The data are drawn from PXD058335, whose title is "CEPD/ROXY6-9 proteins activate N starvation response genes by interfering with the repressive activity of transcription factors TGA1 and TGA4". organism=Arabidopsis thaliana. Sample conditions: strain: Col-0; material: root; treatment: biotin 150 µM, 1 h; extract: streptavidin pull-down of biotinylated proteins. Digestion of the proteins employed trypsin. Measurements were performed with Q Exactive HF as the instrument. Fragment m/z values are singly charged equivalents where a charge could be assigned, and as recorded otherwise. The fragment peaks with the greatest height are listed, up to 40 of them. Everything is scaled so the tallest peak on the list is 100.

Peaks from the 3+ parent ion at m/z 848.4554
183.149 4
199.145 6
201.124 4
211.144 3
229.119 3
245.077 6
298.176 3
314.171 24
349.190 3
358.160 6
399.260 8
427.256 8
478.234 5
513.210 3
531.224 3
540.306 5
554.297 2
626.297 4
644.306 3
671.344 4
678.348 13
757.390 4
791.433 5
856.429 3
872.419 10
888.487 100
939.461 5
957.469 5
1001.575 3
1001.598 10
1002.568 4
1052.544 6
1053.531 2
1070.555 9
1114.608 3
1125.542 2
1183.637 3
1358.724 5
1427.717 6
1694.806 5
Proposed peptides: {"VVDIPNSM(ox)TVLDELLPISIEMAK": "99%"}
PTMs: oxidation on M8
Formula: C112H191N25O37S2
Theoretical neutral mass: 2542.3274 Da
Matched intensity: 73%
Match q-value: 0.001
Order not fixed by the main ion series: P5-M8, T9-L11, D12-L14, S18-I19, M21-K23
Marked peaks:
- 888.487: y8
- 314.171: b3
- 678.348: y6
- 872.419: b8
- 427.256: b4
- 399.260: a4
- 245.077: DE internal
- 358.160: LDE internal
- 199.145: b2
- 1358.724: y12
- 540.306: PISIE internal
- 478.234: y4
- 791.433: y7
- 183.149: IP-CO internal
- 671.344: PISIEM internal
- 201.124: y2-NH3
- 298.176: PIS internal
- 1001.575: y9
- 349.190: y3
- 229.119: DI internal
- 211.144: IP internal